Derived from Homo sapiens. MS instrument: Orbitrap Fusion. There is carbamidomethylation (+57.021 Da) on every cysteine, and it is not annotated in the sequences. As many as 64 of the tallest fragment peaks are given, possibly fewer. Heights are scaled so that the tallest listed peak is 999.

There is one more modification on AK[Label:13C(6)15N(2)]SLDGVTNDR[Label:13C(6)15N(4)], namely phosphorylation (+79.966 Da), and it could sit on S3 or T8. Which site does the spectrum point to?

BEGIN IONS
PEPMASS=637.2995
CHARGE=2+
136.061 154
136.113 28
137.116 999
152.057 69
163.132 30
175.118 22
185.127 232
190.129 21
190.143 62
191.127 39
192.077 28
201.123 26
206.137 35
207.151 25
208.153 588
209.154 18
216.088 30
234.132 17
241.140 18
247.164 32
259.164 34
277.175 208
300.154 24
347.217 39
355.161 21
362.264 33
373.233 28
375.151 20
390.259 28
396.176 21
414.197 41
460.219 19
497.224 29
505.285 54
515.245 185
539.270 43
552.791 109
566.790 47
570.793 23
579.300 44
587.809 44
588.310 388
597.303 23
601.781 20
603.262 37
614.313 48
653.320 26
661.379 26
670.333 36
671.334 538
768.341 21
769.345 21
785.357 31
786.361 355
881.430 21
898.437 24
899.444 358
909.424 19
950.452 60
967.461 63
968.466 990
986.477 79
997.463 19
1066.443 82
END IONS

S3 is the modified position, so the peptide reads AK[Label:13C(6)15N(2)]S[Phospho]LDGVTNDR[Label:13C(6)15N(4)]. y6 at 671.334, y7 at 786.361 and y8 at 899.444 can be matched with the modification on S3, but not with it on T8.

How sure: almost certain
Peak assignments: y1 +R[Label:13C(6)15N(4)] (185.127) | y2 +D (300.154) | y3 +N (414.197) | y4 +T (515.245) | y5 +V (614.313) | y6 +G (671.334) | y7 +D (786.361) | y8 +L (899.444) | y9 +S[Phospho] (1066.443) | y10(2+) +K[Label:13C(6)15N(2)] (601.781) | b2 +AK[Label:13C(6)15N(2)] (208.153) | b3 +S[Phospho] (375.151) | b5 +LD (603.262) | y6-H2O (653.320) | y8-H2O (881.430) | y9-H3PO4 (968.466) | y10-H3PO4(2+) (552.791) | b2-H2O (190.143) | b2-NH3 (191.127) | b3-H3PO4 (277.175) | b4-H3PO4 (390.259) | b5-H3PO4 (505.285) | b7-H3PO4 (661.379) | parent-H3PO4(2+) (588.310) | internal-VT (201.123) | b2 13C (209.154)